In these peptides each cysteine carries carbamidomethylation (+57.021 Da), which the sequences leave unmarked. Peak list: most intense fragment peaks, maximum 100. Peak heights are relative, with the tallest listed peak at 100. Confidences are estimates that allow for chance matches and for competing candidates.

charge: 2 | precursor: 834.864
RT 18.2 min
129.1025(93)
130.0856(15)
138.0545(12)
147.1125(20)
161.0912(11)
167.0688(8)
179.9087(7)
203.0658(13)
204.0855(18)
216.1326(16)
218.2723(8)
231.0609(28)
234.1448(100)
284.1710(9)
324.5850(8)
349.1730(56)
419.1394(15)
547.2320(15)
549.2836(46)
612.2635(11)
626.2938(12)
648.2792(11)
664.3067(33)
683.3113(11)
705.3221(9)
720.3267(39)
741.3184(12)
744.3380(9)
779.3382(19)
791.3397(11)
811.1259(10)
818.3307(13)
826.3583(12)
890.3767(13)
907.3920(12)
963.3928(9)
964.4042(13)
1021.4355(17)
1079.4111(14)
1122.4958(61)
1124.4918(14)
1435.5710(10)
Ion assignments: 147.11 = y1; 234.14 = y2; 349.17 = y3; 549.28 = y5; 664.31 = y6; 779.34 = y7; 907.39 = y8; 1021.44 = y9; 1122.50 = y10; 683.31 = y12²⁺; 419.14 = b4; 547.23 = b5; 648.28 = b6; 890.38 = b8; 1435.57 = b13; 129.10 = y1-H2O; 130.09 = y1-NH3; 216.13 = y2-H2O; 161.09 = a2; 826.36 = precursor-NH3²⁺; 203.07 = int(SD); 231.06 = int(DD)
Peptide: TSDDKTNQDDSLDSK (99%)
Elemental formula: C64H105N19O33
Theoretical neutral mass: 1667.7122 Da
Matched intensity: 72%
Cleavages seen: 11 of 14
Protein match: Protein sel-1 homolog 1 (Sel1l, Q9Z2G6)
Neutral mass: 1667.713 Da
Cleavage: one end was not made by the enzyme

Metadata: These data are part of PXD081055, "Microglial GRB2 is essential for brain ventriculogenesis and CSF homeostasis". The material is from Mus musculus. The proteins were cleaved with trypsin. Which instrument and fragmentation? Q Exactive Plus and HCD.